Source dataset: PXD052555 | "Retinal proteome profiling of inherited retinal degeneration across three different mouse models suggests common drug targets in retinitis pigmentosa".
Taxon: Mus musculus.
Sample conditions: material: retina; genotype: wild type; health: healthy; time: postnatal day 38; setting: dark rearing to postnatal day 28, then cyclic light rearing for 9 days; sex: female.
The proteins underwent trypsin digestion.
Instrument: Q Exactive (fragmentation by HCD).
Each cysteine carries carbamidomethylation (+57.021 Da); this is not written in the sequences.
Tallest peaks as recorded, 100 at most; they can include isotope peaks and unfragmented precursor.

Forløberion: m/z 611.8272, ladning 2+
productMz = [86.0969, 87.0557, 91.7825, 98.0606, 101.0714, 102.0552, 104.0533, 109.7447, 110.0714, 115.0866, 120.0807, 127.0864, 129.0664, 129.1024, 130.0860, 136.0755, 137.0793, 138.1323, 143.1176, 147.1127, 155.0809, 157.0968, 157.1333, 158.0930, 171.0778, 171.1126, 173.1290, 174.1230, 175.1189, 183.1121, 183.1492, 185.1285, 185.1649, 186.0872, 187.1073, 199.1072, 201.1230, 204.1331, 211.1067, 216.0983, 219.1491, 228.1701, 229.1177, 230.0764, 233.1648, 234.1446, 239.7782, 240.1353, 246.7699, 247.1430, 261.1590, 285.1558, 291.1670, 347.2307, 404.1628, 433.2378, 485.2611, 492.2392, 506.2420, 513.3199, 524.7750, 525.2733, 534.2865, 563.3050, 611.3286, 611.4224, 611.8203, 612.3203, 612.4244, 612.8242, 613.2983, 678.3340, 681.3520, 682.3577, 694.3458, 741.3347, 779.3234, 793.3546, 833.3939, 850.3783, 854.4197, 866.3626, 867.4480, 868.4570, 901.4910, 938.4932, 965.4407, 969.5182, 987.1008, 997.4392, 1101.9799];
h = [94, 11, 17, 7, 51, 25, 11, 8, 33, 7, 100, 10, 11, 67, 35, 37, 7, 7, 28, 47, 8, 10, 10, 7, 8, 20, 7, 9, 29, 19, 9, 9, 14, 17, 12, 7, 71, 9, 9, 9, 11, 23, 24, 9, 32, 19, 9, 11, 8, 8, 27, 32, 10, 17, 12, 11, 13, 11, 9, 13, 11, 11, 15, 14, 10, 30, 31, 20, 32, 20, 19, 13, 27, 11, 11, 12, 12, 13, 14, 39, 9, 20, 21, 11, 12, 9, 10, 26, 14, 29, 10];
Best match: VGQASVFTAASGK (99%)
Molecular formula: C53H87N15O18
Monoisotopic mass: 1221.6354 Da
Intensity explained: 33%
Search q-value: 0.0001
Order not shown by the fragments: V1-G2, S5-V6
Assigned peaks:
- y1, 147.1127
- y2, 204.1331
- y3, 291.1670
- y5, 433.2378
- y6, 534.2865
- y7, 681.3520
- y9, 867.4480
- y10, 938.4932
- b2, 157.0968
- b3, 285.1558
- y1-17, 130.0860
- y2-17, 187.1073
- y11-18^2, 524.7750
- a2, 129.1024
- precursor^2, 611.8203
- internal ASG, 216.0983
- immonium Q, 101.0714
- immonium F, 120.0807
- y11-18^2 13C, 525.2733
- precursor^2 13C, 612.3203
- precursor^2 13C2, 612.8242
- y7 13C, 682.3577
- y9 13C, 868.4570